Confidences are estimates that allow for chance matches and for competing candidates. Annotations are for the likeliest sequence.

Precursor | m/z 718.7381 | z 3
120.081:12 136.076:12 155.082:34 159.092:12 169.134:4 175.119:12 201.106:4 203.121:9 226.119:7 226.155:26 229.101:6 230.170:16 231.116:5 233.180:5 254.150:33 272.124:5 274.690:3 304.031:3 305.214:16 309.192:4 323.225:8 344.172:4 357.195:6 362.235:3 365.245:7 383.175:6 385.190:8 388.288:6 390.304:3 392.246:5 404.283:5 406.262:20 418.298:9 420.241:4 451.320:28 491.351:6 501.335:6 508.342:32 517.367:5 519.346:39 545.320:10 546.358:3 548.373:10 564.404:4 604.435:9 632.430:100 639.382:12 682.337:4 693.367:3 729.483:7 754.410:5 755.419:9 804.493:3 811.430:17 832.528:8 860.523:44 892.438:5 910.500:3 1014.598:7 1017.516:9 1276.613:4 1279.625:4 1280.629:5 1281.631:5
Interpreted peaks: {"451.32": "y1 +K[TMTpro]", "508.34": "y2 +G", "639.38": "y3 +M", "754.41": "y4 +D", "811.43": "y5 +G", "910.50": "y6 +V", "406.26": "b1 +[TMTpro]-T", "519.35": "b2 +L", "632.43": "b3 +L", "729.48": "b4 +P", "860.52": "b5 +M", "1014.60": "b7 +PG", "501.34": "b2-H2O", "491.35": "a2", "604.44": "a3", "832.53": "a5", "155.08": "PG internal", "201.11": "PM-CO internal", "203.12": "VM-CO internal", "229.10": "PM internal", "231.12": "VM internal", "254.15": "PGV internal", "272.12": "VGD internal", "383.18": "PMPG internal", "385.19": "MPGV internal", "305.21": "intact tag"}
Leading candidate: [TMTpro]-TLLPMPGVMVGDMGK[TMTpro] (confident)
Mods: a TMTpro tag on the N-terminus and a TMTpro tag on K15; Chemical formula: C83[13C]14H166N18[15N]4O25S3; Calculated monoisotopic mass: 2153.1908 Da; Bond coverage: 12 of 14; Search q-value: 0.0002; Source protein: Peroxisomal acyl-coenzyme A oxidase 3 (Acox3, Q63448); Protein positions: 235-249; Neutral mass: 2153.192 Da

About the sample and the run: Species sampled: Rattus norvegicus. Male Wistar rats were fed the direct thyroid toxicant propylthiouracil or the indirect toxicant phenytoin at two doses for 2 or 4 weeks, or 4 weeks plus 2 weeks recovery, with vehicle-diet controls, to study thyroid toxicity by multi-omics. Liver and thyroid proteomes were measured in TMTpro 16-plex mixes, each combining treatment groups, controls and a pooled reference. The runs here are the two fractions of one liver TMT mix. Proteins were cut into peptides with trypsin. Spectra from Q Exactive HF, fragmentation method HCD.